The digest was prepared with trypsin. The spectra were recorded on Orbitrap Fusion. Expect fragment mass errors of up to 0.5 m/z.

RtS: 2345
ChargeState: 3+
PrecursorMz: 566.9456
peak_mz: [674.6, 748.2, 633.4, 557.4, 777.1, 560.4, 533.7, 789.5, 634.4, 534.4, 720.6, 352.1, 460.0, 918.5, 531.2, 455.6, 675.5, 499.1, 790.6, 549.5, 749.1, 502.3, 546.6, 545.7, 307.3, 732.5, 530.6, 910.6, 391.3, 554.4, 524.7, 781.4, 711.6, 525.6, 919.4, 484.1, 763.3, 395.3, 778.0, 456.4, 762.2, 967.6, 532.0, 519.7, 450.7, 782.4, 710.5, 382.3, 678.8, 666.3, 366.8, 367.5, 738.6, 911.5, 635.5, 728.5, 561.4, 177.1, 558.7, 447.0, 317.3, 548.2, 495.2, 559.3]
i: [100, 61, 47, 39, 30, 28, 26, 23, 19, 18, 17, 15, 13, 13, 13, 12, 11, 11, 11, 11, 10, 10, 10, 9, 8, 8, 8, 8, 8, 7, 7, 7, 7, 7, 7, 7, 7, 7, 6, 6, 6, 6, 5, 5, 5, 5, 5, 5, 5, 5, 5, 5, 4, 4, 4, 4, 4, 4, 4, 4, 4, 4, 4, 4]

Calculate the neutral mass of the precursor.
Neutral mass = 3 × (m/z − 1.00728) = 1697.815 Da.

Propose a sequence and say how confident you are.
GFFPC(cam)TAEGVMELLK
Certainty: very high, 99%
Competing matches: none

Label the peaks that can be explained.
502.3 y4
633.4 y5
732.5 y6
789.5 y7
395.3 y7++
918.5 y8
460.0 y8++
495.2 y9++
545.7 y10++
674.6 y12++
748.2 y13++
352.1 b3
781.4 b7
391.3 b7++
455.6 b8++
533.7 b10++
720.6 b13++
777.1 b14++
763.3 b7-H2O
524.7 b10-H2O++
177.1 a2
634.4 y5 M+1
790.6 y7 M+1
919.4 y8 M+1

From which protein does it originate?
Bifunctional protein FolD (folD, A0AAC9QSF5), residues 137 to 151.

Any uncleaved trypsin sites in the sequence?
None were missed.